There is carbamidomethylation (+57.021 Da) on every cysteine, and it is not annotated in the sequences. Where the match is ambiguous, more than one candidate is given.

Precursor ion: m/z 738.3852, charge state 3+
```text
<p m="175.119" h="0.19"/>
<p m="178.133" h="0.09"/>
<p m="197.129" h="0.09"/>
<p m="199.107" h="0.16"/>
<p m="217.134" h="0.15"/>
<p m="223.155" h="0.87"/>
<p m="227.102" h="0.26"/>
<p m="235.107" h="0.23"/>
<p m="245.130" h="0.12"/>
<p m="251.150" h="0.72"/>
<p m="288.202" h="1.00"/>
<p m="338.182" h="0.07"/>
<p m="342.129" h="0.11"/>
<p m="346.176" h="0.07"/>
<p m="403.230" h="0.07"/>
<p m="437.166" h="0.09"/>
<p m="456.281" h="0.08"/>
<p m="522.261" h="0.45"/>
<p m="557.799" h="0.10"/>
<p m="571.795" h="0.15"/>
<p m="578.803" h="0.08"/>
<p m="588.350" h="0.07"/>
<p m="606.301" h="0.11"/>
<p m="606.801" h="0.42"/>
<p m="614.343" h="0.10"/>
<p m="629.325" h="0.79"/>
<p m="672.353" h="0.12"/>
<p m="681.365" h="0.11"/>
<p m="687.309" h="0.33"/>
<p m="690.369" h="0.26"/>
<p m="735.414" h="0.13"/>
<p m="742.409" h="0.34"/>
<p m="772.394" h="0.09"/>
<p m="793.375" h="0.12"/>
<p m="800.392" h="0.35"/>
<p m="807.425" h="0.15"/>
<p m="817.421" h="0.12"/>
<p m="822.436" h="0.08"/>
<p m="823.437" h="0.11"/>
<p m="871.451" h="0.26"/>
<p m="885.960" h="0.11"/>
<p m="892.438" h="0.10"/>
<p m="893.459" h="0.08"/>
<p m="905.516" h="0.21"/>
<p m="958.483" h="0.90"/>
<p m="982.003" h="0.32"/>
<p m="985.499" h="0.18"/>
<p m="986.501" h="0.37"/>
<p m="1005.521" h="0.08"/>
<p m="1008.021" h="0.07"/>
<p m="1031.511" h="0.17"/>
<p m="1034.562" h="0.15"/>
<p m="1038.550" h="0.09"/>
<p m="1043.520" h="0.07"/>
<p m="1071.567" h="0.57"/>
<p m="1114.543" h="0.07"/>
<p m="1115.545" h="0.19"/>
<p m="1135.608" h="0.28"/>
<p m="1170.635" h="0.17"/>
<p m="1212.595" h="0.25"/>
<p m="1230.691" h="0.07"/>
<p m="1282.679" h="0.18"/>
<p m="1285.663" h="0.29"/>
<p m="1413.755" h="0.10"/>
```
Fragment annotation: 175.119 = y1 +R; 288.202 = y2 +I; 403.230 = y3 +D; 629.325 = y5 +PE; 742.409 = y6 +L; 871.451 = y7 +E; 958.483 = y8 +S; 1071.567 = y9 +L; 1170.635 = y10 +V; 1285.663 = y11 +D; 1413.755 = y12 +K; 982.003 = y17^2; 1038.550 = y18^2 +I; 251.150 = b2 +HI; 338.182 = b3 +S; 687.309 = b6 +YGE; 800.392 = b7 +I; 1043.520 = b9 +KD; 522.261 = b9^2; 571.795 = b10^2 +V; 223.155 = a2; 772.394 = a7; 199.107 = int. PE-CO; 227.102 = int. PE; 342.129 = int. PED; 437.166 = int. SYGE; 456.281 = int. IKDV
Peptide: HISYGEIKDVLSELPEDIR
Confidence: confident
Modifications: none; Backbone bonds with an ion: 15 of 18; Organism: Aquifex aeolicus

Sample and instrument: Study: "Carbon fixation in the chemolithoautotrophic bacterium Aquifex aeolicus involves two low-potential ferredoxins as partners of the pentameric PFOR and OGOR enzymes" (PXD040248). The specimen is from Aquifex aeolicus. Conditions of this sample: strain: VF5; material: cells; medium: SME mineral medium with thiosulfate under H2/CO2; time: late exponential phase; extract: total protein extract (5% SDS), S-Trap digestion. Cleavage enzyme: trypsin. Spectra were recorded on Q Exactive using HCD fragmentation.